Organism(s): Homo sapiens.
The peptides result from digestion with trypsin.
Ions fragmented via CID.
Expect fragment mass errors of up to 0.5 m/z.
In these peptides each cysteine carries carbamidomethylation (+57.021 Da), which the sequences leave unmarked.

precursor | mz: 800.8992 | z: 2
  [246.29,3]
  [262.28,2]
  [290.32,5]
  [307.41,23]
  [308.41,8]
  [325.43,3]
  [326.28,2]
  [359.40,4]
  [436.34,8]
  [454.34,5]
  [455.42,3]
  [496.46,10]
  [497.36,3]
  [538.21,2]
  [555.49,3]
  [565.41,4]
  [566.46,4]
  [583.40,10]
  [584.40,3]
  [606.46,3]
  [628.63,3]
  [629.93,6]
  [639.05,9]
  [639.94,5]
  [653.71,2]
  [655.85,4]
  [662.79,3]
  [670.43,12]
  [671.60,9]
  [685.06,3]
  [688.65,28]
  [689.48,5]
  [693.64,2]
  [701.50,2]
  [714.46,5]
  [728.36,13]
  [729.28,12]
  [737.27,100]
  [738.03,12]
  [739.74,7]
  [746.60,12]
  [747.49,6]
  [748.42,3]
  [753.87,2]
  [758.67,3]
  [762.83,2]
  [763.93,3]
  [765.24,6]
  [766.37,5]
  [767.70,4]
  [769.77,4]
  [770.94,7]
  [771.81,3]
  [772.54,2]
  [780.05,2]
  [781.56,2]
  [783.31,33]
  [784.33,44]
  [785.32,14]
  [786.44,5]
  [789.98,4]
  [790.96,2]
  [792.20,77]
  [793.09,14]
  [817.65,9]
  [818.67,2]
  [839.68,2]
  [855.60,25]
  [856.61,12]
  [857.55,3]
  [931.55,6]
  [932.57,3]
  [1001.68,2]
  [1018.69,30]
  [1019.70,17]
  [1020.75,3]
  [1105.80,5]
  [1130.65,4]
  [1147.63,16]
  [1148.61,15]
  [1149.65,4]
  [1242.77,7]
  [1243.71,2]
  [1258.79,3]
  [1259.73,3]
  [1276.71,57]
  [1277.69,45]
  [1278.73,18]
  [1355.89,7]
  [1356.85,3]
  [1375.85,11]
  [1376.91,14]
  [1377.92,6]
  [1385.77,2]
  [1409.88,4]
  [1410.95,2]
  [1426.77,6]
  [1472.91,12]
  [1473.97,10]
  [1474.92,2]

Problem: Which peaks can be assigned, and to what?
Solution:
mz,ion
262.28,y2 +SR
496.46,y4 +FS
583.40,y5 +S
670.43,y6 +S
783.31,y7 +L
931.55,b8
1018.69,b9 +S
1105.80,b10 +S
1426.77,b13 +FSS
565.41,y5-H2O
1001.68,b9-NH3
792.20,prec-H2O++
497.36,y4 iso1
584.40,y5 iso1
932.57,b8 iso1
1019.70,b9 iso1

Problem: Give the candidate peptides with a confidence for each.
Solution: [+42.0106]-MRSSASRLSSFSSR
Confidence: 99%

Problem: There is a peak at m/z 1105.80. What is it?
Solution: m/z 1105.80, ion b10, the first 10 residues (MRSSASRLSS), charge 1+.

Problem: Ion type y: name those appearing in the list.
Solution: y2, y4, y5, y6 and y7.